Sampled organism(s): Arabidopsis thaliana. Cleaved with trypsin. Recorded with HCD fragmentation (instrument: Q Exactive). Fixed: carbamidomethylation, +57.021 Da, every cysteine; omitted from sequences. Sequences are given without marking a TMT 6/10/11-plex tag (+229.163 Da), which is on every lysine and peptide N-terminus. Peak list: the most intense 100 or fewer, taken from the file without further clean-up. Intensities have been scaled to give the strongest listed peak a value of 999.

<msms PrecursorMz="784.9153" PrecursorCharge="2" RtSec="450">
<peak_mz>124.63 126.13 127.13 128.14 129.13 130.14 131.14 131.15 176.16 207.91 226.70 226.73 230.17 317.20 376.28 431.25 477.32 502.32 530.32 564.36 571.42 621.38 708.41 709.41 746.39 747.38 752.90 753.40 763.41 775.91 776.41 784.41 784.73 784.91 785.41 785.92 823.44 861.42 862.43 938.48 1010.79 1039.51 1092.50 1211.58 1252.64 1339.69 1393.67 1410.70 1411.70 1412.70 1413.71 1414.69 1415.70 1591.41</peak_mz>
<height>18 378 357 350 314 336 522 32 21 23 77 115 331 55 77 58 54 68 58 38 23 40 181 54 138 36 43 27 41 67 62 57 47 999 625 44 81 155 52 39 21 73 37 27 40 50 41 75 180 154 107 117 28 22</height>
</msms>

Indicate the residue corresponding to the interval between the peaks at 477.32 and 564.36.
Gap of 87.04 observed, consistent with residue mass 87.03 for serine (S).

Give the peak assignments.
376.28 y1, 477.32 y2, 564.36 y3, 621.38 y4, 708.41 y5, 823.44 y6, 1039.51 y8, 317.20 b1, 431.25 b3, 530.32 b4, 746.39 b6, 861.42 b7, 1092.50 b10, 502.32 a4, 775.91 precursor-H2O++, 784.91 precursor++, 230.17 intact tag, 126.13 reporter ion, 127.13 reporter ion, 128.14 reporter ion, 129.13 reporter ion, 130.14 reporter ion, 131.14 reporter ion, 131.15 reporter ion, 709.41 y5 13C, 747.38 b6 13C, 776.41 precursor-H2O++ 13C, 785.41 precursor++ 13C, 785.92 precursor++ 13C2, 862.43 b7 13C

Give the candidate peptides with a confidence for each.
SGGVTDDSGSTK, probability 90%

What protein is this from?
Fasciclin-like arabinogalactan protein 9 (FLA9, Q9ZWA8), residues 203 to 214 (other genes whose proteins hold it: 1).